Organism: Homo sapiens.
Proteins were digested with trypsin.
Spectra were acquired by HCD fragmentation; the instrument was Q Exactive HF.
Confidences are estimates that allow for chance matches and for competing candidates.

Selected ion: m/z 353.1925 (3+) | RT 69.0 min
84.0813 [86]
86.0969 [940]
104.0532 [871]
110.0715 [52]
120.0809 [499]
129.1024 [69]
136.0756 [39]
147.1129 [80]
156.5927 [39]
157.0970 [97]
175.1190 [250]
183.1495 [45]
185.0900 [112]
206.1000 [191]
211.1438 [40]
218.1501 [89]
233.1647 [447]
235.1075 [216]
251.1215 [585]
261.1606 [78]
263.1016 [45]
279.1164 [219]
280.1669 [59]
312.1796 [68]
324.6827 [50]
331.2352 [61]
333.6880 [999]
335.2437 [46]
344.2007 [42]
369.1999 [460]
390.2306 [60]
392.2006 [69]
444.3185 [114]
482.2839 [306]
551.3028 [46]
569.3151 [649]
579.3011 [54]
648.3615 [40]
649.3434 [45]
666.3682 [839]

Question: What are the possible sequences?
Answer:
1. MFLPSLGHR: secure, 99%

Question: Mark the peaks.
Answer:
y_6++	333.6880
imm. L/I	86.0969
imm. M	104.0532
y_6+	666.3682
y_5+	569.3151
a_2+	251.1215
imm. F	120.0809
y_3+	369.1999
FL-CO internal	233.1647
y_4+	482.2839
y_1+	175.1190
b_2+	279.1164
FL internal	261.1606
b_3+	392.2006
y_2+	312.1796
y_7++	390.2306
imm. H	110.0715
y_6-H2O++	324.6827
y_5-H2O+	551.3028
LP-CO internal	183.1495
y_6-NH3+	649.3434
LP internal	211.1438
y_6-H2O+	648.3615
y_2++	156.5927